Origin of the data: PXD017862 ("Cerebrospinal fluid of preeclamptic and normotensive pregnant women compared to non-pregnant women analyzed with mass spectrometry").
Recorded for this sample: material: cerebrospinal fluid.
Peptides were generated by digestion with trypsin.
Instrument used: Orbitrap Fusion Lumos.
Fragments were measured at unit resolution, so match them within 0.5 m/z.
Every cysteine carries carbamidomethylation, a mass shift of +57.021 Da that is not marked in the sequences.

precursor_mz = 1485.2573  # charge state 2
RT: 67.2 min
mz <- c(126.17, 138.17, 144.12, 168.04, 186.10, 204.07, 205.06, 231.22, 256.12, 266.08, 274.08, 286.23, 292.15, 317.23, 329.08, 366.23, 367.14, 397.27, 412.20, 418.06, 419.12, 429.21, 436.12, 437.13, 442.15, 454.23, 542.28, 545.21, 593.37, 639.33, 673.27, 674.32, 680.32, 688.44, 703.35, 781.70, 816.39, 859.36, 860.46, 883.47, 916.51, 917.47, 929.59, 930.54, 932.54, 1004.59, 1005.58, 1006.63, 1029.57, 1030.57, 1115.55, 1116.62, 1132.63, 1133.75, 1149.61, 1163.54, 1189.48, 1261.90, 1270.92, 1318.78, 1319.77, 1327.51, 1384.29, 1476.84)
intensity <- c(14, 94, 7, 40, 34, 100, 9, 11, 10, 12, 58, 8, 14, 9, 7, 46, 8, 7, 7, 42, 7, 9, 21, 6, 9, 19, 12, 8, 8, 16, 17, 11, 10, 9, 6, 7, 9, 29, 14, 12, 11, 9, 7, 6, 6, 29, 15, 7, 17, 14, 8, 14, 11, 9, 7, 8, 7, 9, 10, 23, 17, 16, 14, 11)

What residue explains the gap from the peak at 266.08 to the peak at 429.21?
Observed 163.13, residue mass 163.06, matched to tyrosine (Y).

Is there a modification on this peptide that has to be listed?
No, there is none to report.

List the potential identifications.
KHYLMWGLSSDFWGEKPNLSYIIGK
Estimated probability: 99%

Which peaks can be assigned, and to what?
[(204.07, "y2"), (317.23, "y3"), (593.37, "y5"), (680.32, "y6"), (1004.59, "y9"), (1132.63, "y10"), (1261.90, "y11"), (266.08, "b2"), (429.21, "b3"), (542.28, "b4"), (673.27, "b5"), (859.36, "b6"), (916.51, "b7"), (1029.57, "b8"), (1116.62, "b9"), (186.10, "y2-H2O"), (1115.55, "y10-NH3"), (412.20, "b3-NH3"), (1270.92, "b21²⁺ or y22²⁺"), (1318.78, "y12 or b11"), (860.46, "b6 iso1"), (1005.58, "y9 iso1"), (1030.57, "b8 iso1"), (1133.75, "y10 iso1")]

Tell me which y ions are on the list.
y2, y3, y5, y6, y9, y10 and y11.

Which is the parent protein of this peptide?
Complement C3 (C3, P01024), residues 1600 to 1624.

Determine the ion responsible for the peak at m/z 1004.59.
The peak at m/z 1004.59 is assigned to y9, which represents the last 9 residues (PNLSYIIGK), charge 1+.

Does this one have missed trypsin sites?
1 left uncut: after K1.